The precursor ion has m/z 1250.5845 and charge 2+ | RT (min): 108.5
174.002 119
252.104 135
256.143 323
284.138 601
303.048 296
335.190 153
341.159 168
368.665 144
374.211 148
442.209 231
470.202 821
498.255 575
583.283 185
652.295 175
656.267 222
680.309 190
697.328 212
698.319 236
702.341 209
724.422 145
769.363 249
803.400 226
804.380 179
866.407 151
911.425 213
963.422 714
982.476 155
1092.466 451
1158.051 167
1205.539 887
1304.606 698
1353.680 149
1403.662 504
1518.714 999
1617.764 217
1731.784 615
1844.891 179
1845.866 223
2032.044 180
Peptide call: DAPWGELNVDVVLEC[+57.0215]TGFYTSK
Match confidence: 0.99
Modified residues: carbamidomethylation on C15 | Precursor mass error: -3.3 ppm | Share of listed intensity explained: 73% | Backbone bonds with an ion: 14 of 21 | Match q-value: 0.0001 | Precursor neutral mass: 2499.154 Da | Order not fixed by the main ion series: D1-W4, G5-E6, G17-F18, T20-K22
What each peak is:
- 256.143: int PW-28
- 284.138: int PW
- 335.190: y3
- 341.159: int PWG
- 442.209: a4
- 470.202: b4
- 498.255: y4
- 583.283: int PWGEL
- 656.267: b6
- 697.328: int PWGELN
- 702.341: y6
- 769.363: b7
- 803.400: y7
- 866.407: y15^2
- 963.422: y8
- 982.476: b9
- 1092.466: y9
- 1205.539: y10
- 1304.606: y11
- 1403.662: y12
- 1518.714: y13
- 1617.764: y14
- 1844.891: y16

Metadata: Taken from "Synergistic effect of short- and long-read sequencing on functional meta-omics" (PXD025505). Conditions of this sample: organism: human gut metagenome; material: feces; clinical group: healthy; extract: protein fraction from sequential DNA/RNA/protein extraction, in-gel tryptic digest. The proteins were cleaved with trypsin. The instrument used was Q Exactive HF.